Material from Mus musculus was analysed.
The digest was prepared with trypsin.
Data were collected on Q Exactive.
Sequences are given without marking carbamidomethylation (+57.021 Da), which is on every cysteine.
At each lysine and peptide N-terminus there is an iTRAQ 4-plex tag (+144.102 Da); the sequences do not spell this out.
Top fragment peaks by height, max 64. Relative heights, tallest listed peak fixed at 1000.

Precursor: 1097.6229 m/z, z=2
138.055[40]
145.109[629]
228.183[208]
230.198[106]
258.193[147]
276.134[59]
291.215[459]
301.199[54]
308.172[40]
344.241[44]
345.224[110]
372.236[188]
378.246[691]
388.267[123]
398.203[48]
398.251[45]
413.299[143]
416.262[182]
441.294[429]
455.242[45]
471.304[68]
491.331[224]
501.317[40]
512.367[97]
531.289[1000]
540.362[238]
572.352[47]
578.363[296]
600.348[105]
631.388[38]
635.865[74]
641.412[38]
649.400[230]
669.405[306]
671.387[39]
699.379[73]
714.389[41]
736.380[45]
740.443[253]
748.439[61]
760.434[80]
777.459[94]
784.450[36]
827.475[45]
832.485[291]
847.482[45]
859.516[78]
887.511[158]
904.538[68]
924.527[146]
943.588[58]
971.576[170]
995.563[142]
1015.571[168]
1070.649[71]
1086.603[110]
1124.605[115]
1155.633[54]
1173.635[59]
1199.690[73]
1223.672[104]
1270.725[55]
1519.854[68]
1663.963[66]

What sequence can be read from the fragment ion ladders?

Precursor record: m/z 1097.6229 | charge 2+ | neutral mass 2193.231 Da.

The y ions, taken from the C-terminus, build up from water plus a proton (19.018):
y1 291.215: +272.197 = K(+144.10)
y2 378.246: +87.031 = S
y3 491.331: +113.085 = L/I
y4 578.363: +87.032 = S
y5 649.400: +71.037 = A
y6 777.459: +128.059 = Q
y7 924.527: +147.068 = F
y8 995.563: +71.036 = A
y9 1124.605: +129.042 = E
y10 1223.672: +99.067 = V
y ion 1663.963: +440.291 = residues not identified by this step
MH+ exceeds the last y ion by 530.28, corresponding to residues not identified by this step

b ladder, read from the N-terminal end, beginning with a proton (1.007):
b1 258.193: +257.186 = L/I with the terminal +144.10
b2 345.224: +87.031 = S
b3 416.262: +71.038 = A
b4 531.289: +115.027 = D
b6 699.379: +168.090 = a gap, perhaps A + P
b7 971.576: +272.197 = K(+144.10)
b8 1070.649: +99.073 = V
b9 1199.690: +129.041 = E
b10 1270.725: +71.035 = A

Putting the steps together: LSAD<168.090>KVEAFQASLSK. This is not a full sequence. Leu and Ile weigh the same, so both are written L.

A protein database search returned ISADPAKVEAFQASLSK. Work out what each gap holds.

- PA: calculated 168.090, observed 168.090
Total: 2193.237 Da calculated, 2193.231 Da from the precursor.

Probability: 0.99
Assigned peaks:
145.109,whole tag
230.198,a1
258.193,b1
276.134,int. FQ
291.215,y1
344.241,int. AK
345.224,b2
378.246,y2
388.267,a3
398.251,b3-H2O
416.262,b3
441.294,int. PAK
491.331,y3
501.317,int. KVE
531.289,b4
540.362,int. PAKV
572.352,int. AKVE
578.363,y4
600.348,b9^2
631.388,y5-H2O
635.865,b10^2
649.400,y5
669.405,int. PAKVE
671.387,a6
699.379,b6
740.443,int. PAKVEA
748.439,y11^2
760.434,y6-NH3
777.459,y6
832.485,y13^2
924.527,y7
971.576,b7
995.563,y8
1070.649,b8
1124.605,y9
1199.690,b9
1223.672,y10
1270.725,b10
1663.963,y13